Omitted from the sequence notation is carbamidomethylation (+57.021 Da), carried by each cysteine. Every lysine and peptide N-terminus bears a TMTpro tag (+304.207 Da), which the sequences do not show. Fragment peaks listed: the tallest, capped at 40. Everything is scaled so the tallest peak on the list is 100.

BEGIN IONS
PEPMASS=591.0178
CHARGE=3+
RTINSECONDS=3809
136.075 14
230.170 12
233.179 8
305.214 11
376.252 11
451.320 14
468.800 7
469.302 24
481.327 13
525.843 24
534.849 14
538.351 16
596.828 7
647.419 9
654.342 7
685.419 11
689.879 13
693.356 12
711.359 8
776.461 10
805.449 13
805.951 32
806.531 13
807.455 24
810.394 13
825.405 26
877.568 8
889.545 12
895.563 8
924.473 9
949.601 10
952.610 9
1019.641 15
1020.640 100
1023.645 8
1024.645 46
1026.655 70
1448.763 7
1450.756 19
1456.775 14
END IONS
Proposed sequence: FQDDILAGRK (0.60)
Ions assigned:
  451.320 y1
  481.327 y6 2+
  810.394 b4
  647.419 y3-NH3
  305.214 intact tag
Looks chimeric with: EGYGNVYFSK (3+), giving y2 538.351, b3 654.342, y3 685.419, b4 711.359, b5 825.405, b6 924.473

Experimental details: Protein cleavage by trypsin. Acquisition was done on Orbitrap Fusion Lumos.